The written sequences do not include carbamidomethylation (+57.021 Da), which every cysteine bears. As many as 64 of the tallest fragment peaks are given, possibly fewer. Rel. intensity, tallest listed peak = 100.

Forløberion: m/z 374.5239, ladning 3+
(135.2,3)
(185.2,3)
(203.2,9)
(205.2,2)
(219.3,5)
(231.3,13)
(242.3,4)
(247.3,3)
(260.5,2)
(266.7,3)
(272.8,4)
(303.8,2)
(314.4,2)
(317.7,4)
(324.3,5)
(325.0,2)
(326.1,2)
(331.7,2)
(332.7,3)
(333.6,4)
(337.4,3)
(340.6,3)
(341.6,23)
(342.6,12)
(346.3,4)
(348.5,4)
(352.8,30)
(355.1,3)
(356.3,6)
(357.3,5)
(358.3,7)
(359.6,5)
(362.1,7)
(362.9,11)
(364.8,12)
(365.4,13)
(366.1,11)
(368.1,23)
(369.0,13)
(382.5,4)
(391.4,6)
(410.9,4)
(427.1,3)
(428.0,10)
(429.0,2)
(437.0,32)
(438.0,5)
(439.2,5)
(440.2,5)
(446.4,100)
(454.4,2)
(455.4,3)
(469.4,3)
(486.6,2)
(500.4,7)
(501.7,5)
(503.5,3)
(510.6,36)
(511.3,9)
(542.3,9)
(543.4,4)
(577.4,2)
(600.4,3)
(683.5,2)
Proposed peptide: TEAHQDVVGR(+10.01) - secure
Modified residues: a heavy SILAC label on R10
Calculated mass: 1120.5501 Da
Precursor mass error: -0.2 ppm
Bond coverage: 5 of 9
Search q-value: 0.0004
Source protein: RNA cytidine acetyltransferase (NAT10, Q9H0A0)
Taxon: Homo sapiens
Precursor neutral mass: 1120.550 Da
Identified fragments: y1 (185.2), a2 (203.2), b2 (231.3), y2 (242.3), y8²⁺ (446.4), y9²⁺ (510.6), y6 (683.5)

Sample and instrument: Sample from Homo sapiens. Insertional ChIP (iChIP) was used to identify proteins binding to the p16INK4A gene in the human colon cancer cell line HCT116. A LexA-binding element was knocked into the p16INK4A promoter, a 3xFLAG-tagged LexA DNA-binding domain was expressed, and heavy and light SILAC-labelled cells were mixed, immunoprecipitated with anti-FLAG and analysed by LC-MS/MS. The sample: strain: HCT116; material: cells; treatment: anti-FLAG immunoprecipitation (iChIP of p16INK4A locus). Protein cleavage by trypsin. Peptides were fragmented with CID and the spectra were recorded on LTQ Orbitrap Velos. Low-resolution MS/MS; allow 0.5 m/z on fragment masses.